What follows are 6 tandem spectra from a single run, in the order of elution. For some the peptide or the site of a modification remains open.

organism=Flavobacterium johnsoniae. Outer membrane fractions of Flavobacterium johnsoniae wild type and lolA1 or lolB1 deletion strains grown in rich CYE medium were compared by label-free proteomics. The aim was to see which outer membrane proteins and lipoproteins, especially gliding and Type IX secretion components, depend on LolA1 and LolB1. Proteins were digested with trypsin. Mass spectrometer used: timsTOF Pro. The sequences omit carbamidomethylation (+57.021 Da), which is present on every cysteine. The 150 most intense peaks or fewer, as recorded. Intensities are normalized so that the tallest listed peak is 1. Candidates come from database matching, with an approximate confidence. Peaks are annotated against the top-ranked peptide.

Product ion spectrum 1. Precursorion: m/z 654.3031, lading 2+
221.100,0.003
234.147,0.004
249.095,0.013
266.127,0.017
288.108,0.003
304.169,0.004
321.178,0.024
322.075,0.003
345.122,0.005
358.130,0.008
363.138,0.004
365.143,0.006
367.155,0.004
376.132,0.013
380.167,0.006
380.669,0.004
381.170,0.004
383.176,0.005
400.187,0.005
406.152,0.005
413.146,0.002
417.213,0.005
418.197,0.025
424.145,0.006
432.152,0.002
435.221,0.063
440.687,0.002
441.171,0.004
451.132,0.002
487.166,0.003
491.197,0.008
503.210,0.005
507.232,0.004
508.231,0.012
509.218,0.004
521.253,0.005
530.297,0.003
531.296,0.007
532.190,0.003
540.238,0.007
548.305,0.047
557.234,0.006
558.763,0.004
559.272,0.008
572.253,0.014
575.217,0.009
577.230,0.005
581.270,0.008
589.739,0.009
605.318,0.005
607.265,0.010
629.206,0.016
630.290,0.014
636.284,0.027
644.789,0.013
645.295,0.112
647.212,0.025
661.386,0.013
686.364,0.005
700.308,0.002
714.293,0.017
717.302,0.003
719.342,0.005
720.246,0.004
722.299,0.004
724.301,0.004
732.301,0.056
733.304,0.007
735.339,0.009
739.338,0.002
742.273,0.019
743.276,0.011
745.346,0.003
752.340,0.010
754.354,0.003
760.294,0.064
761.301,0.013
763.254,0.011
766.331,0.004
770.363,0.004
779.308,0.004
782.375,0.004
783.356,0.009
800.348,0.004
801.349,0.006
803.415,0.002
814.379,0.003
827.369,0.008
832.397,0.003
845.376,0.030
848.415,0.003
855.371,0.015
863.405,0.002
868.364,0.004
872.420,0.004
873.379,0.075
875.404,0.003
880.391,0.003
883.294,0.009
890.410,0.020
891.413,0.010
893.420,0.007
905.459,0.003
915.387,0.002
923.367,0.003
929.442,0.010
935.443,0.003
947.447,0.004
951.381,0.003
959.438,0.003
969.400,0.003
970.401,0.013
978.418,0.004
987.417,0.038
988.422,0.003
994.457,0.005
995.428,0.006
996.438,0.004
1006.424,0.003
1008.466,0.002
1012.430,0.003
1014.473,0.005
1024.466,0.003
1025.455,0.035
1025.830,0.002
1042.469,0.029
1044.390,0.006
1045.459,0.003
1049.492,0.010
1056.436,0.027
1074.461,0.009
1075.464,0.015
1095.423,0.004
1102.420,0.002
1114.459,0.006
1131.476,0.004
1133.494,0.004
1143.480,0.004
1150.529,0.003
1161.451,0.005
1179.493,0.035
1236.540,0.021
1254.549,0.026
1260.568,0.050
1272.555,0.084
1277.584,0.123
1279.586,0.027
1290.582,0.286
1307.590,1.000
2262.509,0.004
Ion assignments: 234.15: y_2; 249.10: b_2-NH3; 266.13: b_2; 321.18: y_3; 363.14: b_3-NH3; 380.17: b_3; 417.21: y_4-H2O; 418.20: y_4-NH3; 435.22: y_4; 491.20: b_4-NH3; 508.23: b_4; 530.30: y_5-H2O; 548.31: y_5; 572.25: b_10-H2O^2; 581.27: y_10-H2O^2; 629.21: b_5-H2O; 645.30: precursor-H2O^2; 647.21: b_5; 661.39: y_6; 732.30: a_6; 733.30: a_6 13C; 742.27: b_6-H2O; 743.28: b_6-H2O 13C; 760.29: b_6; 761.30: b_6 13C; 782.38: y_7-H2O; 783.36: y_7-NH3; 855.37: b_7-H2O; 873.38: b_7; 969.40: b_8-H2O; 970.40: b_8-NH3; 987.42: b_8; 988.42: b_8 13C; 1024.47: y_9-H2O; 1025.46: y_9-NH3; 1042.47: y_9; 1056.44: b_9-H2O; 1074.46: b_9; 1143.48: b_10-H2O; 1307.59: precursor
Proposed peptides:
- QHNQDLINSSK + an aluminium ion in place of three protons (+23.958 Da) (site open)	90%
Precursor neutral mass: 1306.592 Da

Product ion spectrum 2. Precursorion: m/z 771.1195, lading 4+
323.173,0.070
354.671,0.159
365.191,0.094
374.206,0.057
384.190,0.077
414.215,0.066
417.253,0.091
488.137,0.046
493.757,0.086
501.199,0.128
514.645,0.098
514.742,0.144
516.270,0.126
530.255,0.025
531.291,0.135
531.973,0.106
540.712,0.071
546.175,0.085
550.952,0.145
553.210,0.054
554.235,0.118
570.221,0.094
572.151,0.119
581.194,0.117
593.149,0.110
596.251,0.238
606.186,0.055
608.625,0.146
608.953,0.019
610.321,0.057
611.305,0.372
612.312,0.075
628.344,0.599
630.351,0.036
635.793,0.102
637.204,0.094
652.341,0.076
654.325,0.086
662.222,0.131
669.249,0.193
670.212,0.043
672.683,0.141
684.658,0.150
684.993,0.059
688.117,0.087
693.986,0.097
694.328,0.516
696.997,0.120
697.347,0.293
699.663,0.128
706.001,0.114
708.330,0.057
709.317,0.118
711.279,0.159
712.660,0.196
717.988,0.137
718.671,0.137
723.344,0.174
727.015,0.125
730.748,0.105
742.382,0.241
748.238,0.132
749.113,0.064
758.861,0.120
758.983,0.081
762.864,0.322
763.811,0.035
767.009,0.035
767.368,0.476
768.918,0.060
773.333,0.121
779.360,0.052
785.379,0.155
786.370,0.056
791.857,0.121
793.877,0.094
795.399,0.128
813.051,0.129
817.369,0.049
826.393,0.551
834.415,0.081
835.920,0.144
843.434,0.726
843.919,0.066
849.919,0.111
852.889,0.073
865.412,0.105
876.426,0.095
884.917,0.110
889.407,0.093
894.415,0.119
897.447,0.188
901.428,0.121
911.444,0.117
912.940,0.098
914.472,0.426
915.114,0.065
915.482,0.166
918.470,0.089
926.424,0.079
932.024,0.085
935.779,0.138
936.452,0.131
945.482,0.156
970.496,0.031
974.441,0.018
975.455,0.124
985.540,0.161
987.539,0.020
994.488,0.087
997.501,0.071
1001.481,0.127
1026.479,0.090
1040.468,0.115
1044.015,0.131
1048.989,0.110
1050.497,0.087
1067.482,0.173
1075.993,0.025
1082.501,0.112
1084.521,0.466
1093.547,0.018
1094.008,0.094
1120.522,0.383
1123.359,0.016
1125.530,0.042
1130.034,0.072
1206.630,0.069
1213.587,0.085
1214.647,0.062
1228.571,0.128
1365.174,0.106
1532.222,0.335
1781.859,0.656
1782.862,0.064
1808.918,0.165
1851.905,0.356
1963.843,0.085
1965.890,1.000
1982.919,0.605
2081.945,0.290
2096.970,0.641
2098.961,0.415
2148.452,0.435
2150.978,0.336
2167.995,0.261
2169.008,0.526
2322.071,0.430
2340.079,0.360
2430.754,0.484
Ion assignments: none
Proposed peptides: unknown
Precursor neutral mass: 3080.449 Da

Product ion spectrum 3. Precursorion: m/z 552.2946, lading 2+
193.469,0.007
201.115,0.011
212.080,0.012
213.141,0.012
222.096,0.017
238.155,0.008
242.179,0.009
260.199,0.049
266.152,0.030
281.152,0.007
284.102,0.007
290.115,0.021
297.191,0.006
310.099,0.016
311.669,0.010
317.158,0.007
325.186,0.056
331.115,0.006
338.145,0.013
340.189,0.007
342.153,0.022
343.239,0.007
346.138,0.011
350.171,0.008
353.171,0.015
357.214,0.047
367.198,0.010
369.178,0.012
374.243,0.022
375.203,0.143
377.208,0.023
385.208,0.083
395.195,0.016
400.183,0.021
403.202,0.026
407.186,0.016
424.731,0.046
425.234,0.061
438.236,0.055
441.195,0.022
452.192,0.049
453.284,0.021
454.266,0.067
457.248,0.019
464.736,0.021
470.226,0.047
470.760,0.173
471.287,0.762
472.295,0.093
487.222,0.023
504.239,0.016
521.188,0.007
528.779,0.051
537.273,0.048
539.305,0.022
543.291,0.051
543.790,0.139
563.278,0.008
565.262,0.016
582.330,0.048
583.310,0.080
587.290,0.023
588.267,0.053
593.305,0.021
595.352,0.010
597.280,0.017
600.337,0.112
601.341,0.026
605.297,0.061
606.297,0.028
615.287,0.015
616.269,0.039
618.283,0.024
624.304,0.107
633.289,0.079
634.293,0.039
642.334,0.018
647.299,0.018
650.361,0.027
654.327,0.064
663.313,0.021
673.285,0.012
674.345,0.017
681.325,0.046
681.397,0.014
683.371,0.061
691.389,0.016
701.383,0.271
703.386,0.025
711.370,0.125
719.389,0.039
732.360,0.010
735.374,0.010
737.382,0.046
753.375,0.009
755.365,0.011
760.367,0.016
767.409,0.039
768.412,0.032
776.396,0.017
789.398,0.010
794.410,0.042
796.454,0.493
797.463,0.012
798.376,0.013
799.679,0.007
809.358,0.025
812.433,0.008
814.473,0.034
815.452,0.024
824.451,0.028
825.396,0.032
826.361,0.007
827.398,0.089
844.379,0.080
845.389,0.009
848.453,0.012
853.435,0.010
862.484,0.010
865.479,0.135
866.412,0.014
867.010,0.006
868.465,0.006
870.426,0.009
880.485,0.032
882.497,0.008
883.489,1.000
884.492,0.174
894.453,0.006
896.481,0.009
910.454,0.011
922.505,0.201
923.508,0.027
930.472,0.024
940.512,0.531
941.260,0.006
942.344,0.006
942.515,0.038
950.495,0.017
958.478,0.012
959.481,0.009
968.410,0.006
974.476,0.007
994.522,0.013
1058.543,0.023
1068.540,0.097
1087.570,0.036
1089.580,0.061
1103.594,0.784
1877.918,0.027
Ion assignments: 260.20: y_2; 290.12: b_3; 325.19: PNI internal; 357.21: y_3-NH3; 374.24: y_3; 375.20: a_4; 403.20: b_4; 453.28: y_4-H2O; 454.27: y_4-NH3; 470.76: y_9^2; 471.29: y_4; 472.30: y_4 13C; 504.24: b_5; 543.29: precursor-H2O^2; 582.33: y_5-H2O; 583.31: y_5-NH3; 600.34: y_5; 601.34: y_5 13C; 605.30: a_6; 606.30: a_6 13C; 615.29: b_6-H2O; 633.29: b_6; 634.29: b_6 13C; 683.37: y_6-H2O; 701.38: y_6; 796.45: y_7-H2O; 797.46: y_7-H2O 13C; 814.47: y_7; 826.36: b_8-H2O; 844.38: b_8; 845.39: b_8 13C; 865.48: y_8-H2O; 883.49: y_8; 884.49: y_8 13C; 922.51: y_9-H2O; 923.51: y_9-H2O 13C; 940.51: y_9
Proposed peptides:
- YGS(-h2o)LTEPNIK	85%
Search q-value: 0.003
Precursor neutral mass: 1102.575 Da
Order not shown by the fragments: I9-K10

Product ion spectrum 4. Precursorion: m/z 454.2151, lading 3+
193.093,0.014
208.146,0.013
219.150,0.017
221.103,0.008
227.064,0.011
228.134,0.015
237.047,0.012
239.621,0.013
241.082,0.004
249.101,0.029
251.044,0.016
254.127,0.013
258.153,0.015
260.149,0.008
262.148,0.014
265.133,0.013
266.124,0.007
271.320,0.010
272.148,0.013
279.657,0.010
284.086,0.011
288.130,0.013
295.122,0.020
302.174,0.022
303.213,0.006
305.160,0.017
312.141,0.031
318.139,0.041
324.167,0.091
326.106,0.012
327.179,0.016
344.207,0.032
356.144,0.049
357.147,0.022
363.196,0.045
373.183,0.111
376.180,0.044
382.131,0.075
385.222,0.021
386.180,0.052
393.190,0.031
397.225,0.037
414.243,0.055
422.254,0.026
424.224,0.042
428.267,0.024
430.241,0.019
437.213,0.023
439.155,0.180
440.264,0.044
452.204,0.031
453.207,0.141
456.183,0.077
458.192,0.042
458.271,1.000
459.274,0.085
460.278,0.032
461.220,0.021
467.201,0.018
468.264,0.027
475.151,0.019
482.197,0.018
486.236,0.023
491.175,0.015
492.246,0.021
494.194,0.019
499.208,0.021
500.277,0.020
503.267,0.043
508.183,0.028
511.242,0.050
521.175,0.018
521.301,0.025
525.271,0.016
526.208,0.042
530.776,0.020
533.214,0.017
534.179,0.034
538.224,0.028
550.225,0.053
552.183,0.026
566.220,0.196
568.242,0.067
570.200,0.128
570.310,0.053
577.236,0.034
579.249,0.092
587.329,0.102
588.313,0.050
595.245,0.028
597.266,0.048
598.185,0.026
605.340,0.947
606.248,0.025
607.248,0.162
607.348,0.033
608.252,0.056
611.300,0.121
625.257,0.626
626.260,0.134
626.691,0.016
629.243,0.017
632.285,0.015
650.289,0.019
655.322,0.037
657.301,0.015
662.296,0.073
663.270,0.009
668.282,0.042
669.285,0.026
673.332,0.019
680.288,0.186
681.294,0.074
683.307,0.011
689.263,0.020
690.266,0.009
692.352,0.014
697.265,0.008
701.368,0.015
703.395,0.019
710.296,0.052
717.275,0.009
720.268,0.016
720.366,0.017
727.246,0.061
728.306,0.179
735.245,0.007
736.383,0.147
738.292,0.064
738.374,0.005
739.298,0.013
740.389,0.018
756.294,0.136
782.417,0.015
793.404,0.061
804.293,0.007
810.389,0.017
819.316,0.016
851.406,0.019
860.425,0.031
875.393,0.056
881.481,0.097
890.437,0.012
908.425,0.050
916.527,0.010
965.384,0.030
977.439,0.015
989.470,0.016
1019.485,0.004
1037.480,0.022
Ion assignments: 262.15: y_2; 324.17: b_3; 327.18: y_3-H2O; 439.16: HEDG internal; 440.26: y_4-H2O; 458.27: y_4; 459.27: y_4 13C; 460.28: y_4 13C2; 550.23: b_5-H2O; 568.24: b_5; 579.25: y_10-NH3^2; 587.33: y_5-H2O; 588.31: y_5-NH3; 597.27: a_6; 605.34: y_5; 607.25: b_6-H2O; 608.25: b_6-H2O 13C; 625.26: b_6; 626.26: b_6 13C; 728.31: a_7; 736.38: y_6; 738.29: b_7-H2O; 739.30: b_7-H2O 13C; 756.29: b_7; 793.40: y_7; 908.43: y_8; 1037.48: y_9
Proposed peptides:
- SVHEDGMFLT(-h2o)SR	50%
- SVHEDGMFLTS(-h2o)R	35%
Precursor neutral mass: 1359.623 Da

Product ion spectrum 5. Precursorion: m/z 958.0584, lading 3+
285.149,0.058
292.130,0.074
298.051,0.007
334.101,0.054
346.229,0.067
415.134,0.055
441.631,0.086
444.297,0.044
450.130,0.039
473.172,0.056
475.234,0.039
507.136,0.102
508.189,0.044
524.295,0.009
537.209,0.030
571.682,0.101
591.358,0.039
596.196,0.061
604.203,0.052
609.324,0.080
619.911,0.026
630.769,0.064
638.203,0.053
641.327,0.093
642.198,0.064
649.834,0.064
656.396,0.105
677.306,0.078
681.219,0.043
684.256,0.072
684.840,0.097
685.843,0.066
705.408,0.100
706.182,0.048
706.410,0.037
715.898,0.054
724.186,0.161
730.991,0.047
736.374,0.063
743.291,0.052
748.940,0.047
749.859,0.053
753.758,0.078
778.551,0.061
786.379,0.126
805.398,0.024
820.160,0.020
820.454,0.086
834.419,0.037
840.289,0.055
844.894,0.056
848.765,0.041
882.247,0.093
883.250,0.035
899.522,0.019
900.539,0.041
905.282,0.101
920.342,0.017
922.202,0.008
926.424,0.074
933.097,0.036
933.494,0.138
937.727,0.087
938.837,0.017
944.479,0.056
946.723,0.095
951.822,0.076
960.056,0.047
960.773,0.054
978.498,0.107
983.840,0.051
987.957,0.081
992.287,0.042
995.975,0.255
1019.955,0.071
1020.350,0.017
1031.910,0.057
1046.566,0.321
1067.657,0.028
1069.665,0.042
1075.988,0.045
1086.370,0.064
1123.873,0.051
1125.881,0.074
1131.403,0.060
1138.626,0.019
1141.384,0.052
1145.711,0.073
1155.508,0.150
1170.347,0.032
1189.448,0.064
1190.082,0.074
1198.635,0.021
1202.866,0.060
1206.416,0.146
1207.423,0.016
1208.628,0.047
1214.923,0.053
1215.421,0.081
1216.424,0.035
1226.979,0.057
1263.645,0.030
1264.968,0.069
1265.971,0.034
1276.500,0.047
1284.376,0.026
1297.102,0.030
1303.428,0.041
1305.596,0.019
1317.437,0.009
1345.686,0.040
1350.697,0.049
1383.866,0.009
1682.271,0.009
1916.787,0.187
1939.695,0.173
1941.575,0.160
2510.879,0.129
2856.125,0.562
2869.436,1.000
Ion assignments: 292.13: GFS internal; 444.30: y_4; 475.23: NNFV internal; 507.14: b_4; 591.36: y_5; 705.41: y_6; 706.18: b_6-H2O; 706.41: y_6 13C; 724.19: b_6; 786.38: y_14^2; 882.25: b_8; 883.25: b_8 13C; 933.49: y_8; 995.98: y_19^2; 1046.57: y_9; 1170.35: b_12; 1939.70: b_19; 2510.88: b_24-NH3
Proposed peptides:
- CDACGCSASGGSMGFSSM(ox)LNNNFVGLR	85%
- CDACGCSASGGSM(ox)GFSSMLNNNFVGLR	5%
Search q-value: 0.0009
Precursor neutral mass: 2871.153 Da
Order not shown by the fragments: C1-C4, G5-C6, S7-A8, S9-S12, G14-M18, V24-R27

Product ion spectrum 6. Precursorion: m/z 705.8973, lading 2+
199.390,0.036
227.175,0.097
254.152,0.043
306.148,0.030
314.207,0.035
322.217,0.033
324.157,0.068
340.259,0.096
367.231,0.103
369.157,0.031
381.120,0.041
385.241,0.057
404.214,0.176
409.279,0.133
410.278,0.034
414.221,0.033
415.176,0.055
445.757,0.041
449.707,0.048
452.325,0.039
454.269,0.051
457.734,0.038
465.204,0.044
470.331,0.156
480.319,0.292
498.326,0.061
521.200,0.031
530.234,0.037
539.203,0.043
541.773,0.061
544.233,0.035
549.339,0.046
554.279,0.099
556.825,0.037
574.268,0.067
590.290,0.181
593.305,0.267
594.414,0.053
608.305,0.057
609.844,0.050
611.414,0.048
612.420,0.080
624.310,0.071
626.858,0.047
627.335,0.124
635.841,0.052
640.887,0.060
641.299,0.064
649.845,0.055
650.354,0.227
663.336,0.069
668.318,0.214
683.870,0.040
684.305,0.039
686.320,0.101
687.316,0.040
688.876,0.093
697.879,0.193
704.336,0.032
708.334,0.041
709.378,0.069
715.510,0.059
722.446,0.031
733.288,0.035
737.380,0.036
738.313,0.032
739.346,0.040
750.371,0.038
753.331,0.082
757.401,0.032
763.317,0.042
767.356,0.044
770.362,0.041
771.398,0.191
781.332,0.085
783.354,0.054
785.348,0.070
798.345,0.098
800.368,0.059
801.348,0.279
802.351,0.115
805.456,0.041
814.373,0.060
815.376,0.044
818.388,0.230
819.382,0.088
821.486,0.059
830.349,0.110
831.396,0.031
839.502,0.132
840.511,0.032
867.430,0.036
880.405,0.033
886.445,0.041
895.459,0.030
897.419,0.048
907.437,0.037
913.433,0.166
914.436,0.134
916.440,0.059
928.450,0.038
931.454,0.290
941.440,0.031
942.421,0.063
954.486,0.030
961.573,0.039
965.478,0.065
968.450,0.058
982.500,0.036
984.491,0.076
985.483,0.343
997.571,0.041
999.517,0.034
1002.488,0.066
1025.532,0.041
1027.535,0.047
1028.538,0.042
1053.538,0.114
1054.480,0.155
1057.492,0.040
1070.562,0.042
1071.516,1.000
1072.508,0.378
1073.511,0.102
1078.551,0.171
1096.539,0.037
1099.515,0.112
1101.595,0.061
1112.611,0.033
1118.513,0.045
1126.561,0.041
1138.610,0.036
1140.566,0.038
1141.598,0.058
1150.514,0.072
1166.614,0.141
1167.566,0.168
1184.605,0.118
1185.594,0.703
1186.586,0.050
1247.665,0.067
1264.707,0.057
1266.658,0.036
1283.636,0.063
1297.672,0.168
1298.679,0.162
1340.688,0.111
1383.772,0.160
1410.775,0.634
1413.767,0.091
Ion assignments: 227.18: b_2; 340.26: b_3; 367.23: LLS(-h2o)A internal; 404.21: y_3; 409.28: b_4; 452.33: a_5; 480.32: b_5; 590.29: y_4; 686.32: y_5-H2O; 800.37: y_6-H2O; 801.35: y_6-NH3; 802.35: y_6-NH3 13C; 818.39: y_6; 821.49: b_8; 913.43: y_7-H2O; 914.44: y_7-H2O 13C; 931.45: y_7; 984.49: y_8-H2O; 985.48: y_8-NH3; 1002.49: y_8; 1054.48: y_9-NH3; 1071.52: y_9; 1166.61: y_10-H2O; 1167.57: y_10-NH3; 1184.61: y_10; 1297.67: y_11; 1298.68: y_11 13C; 1410.78: precursor
Proposed peptides:
- LLLS(-h2o)AINNWEQK	80%
Precursor neutral mass: 1409.780 Da